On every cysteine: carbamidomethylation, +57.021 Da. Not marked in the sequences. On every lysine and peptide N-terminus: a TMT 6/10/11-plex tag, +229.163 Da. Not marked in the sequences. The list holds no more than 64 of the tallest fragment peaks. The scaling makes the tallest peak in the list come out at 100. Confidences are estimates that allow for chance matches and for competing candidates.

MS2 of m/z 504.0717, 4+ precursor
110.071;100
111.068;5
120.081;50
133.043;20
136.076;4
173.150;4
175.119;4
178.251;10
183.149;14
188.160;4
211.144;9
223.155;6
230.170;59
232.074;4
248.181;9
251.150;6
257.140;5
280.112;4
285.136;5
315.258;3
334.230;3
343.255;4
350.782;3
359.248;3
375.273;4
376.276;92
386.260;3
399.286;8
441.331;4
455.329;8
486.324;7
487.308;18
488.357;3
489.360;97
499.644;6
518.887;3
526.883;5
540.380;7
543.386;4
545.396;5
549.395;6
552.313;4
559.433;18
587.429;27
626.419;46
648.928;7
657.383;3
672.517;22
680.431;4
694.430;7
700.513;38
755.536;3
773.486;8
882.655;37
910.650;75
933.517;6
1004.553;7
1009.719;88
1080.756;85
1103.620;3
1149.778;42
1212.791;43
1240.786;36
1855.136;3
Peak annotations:
y1 +K	376.276
y2 +L	489.360
y3 +H	626.419
y4 +F	773.486
y5 +C	933.517
y6 +A	1004.553
y7 +V	1103.620
y7²⁺	552.313
y9²⁺ +PI	657.383
b1 +K	587.429
b2 +L	700.513
b3²⁺ +P	399.286
b4 +I	910.650
b5 +V	1009.719
b6 +A	1080.756
b7 +C	1240.786
b8²⁺ +F	694.430
y1-NH3	359.248
a1	559.433
a2	672.517
a4	882.655
a7	1212.791
internal LP-CO	183.149
internal LP	211.144
internal HL-CO	223.155
internal AC	232.074
internal HL	251.150
internal FH-CO	257.140
internal FH	285.136
H immonium	110.071
F immonium	120.081
C(cam) immonium	133.043
whole tag	230.170
Likeliest peptide: KLPIVACFHLK - almost certain, 99%
Modified residues: only the fixed ones
Calculated monoisotopic mass: 2012.2577 Da
Precursor error: -0.0 ppm
Bond coverage: 10 of 10
Neutral mass: 2012.258 Da
Order not shown by the fragments: none

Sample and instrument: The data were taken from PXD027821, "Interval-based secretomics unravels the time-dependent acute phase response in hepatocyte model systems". Species sampled: Homo sapiens. The sample: material: secretome (cell culture supernatant). Protease for the digest: trypsin. What were the spectra measured on? Q Exactive.